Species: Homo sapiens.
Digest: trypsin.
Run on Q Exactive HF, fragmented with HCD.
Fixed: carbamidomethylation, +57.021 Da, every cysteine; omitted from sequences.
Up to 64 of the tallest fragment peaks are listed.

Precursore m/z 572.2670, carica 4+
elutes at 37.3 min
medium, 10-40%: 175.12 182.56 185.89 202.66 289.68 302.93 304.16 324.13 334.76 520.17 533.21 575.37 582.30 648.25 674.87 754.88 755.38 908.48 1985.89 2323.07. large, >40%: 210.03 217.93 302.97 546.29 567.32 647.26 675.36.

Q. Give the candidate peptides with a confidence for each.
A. RSECNMCNTPKYAKLEER
Estimated probability: 0.99

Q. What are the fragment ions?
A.
y1 175.12
y2 304.16
y4 546.29
y7 908.48
y9 2+ 567.32
y11 2+ 674.87
y12 2+ 754.88
b4 533.21
b5 647.26
b5 2+ 324.13
internal NMCN 520.17

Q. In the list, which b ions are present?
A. b4 and b5.